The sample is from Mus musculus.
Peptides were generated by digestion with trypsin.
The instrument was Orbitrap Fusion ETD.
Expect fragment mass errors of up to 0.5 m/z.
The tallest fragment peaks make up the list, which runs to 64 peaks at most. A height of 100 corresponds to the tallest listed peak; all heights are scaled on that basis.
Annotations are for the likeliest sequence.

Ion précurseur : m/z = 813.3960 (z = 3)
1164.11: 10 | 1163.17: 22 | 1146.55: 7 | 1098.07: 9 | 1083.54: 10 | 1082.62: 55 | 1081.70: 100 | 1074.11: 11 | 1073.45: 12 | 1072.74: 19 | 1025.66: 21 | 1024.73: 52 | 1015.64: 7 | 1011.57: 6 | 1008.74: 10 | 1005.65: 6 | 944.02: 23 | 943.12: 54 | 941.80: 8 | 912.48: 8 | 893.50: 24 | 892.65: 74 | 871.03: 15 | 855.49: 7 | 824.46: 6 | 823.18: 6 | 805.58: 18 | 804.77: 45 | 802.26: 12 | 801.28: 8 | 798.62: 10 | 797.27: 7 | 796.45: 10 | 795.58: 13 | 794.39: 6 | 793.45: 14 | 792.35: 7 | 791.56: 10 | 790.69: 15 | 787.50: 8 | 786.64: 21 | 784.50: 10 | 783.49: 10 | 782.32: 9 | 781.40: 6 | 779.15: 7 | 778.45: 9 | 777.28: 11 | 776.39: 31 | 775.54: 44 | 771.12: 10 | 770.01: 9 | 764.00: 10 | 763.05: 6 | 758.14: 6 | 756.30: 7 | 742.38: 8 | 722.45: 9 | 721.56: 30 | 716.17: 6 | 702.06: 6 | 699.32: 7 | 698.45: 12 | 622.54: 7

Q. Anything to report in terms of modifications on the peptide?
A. No, none.

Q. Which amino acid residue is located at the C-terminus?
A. K (lysine).

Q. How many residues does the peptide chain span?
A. Length: 19 residues.

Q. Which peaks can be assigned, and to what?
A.
698.45 y5
699.32 y5 isotope
764.00 b12++
786.64 y12++
871.03 b14++
892.65 y14++
912.48 y7
943.12 y15++
1024.73 y16++
1081.70 y17++
1146.55 b18++
1163.17 y18++

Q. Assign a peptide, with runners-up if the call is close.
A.
  IYNYTPDMKREDVDYIFQK (confident)

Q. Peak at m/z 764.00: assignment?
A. At m/z 764.00: b12++, corresponding to the first 12 residues (IYNYTPDMKRED), charge 2+.

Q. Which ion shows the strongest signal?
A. m/z 1081.70 represents y17++, namely the last 17 residues (NYTPDMKREDVDYIFQK), charge 2+.

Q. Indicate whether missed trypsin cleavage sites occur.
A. 2 in total, after K9 and R10.

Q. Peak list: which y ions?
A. y5, y7, y12, y14, y15, y16, y17 and y18.